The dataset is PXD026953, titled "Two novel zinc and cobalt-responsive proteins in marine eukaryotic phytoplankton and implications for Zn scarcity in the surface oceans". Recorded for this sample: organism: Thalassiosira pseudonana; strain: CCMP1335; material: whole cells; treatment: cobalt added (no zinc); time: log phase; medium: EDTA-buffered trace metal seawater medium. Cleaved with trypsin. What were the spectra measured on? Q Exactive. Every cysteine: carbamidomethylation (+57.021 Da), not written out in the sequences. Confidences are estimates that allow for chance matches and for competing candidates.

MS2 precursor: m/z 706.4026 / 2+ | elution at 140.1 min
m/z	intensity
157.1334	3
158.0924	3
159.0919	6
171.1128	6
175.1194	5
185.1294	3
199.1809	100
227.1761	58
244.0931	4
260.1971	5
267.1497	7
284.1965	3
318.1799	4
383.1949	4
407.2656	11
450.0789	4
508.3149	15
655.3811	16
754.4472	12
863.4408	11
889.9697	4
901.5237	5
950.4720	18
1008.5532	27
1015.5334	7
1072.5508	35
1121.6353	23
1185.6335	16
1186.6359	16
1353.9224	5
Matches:
  IIIGGGM(+15.99)VFTFLK, probability 0.99
Chemical formula: C68H110N14O16S | Calculated monoisotopic mass: 1410.7945 Da | Bonds covered: 8 of 12 | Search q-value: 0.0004 | Observed mass: 1410.791 Da
Fragment assignments: {"199.1809": "a2", "227.1761": "b2", "1072.5508": "y10", "1008.5532": "y10-CH4SO", "1121.6353": "y11-CH4SO", "1186.6359": "y11 iso1", "655.3811": "y5", "1185.6335": "y11", "508.3149": "y4", "754.4472": "y6", "407.2656": "y3", "1015.5334": "y9", "171.1128": "int(IG)", "260.1971": "y2", "284.1965": "int(IIG)"}